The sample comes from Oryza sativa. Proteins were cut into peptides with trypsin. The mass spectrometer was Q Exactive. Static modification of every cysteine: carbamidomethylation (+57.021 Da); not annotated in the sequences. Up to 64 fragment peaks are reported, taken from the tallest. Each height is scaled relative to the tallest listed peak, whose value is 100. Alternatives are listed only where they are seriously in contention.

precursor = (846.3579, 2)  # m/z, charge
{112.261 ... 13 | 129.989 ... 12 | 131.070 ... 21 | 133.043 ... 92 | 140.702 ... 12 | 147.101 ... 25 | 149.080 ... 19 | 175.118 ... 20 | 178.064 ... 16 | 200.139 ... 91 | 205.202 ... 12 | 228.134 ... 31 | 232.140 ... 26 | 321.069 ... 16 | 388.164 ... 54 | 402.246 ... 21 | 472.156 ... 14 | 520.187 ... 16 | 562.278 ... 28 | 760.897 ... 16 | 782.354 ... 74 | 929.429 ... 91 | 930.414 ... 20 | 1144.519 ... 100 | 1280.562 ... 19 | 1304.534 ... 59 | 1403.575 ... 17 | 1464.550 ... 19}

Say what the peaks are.
immonium C(cam) (133.043); y1 (175.118); a2 (200.139); b2 (228.134); y2 (232.140); internal-CC (321.069); b3 (388.164); y4 (402.246); y5 (562.278); y7 (782.354); y8 (929.429); y10 (1144.519); y11 (1304.534)

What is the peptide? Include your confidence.
NLCCSQFGYCGLGR
Conf.: 99%

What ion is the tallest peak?
The signal at m/z 1144.519 corresponds to y10, namely the last 10 residues (SQFGYCGLGR), charge 1+.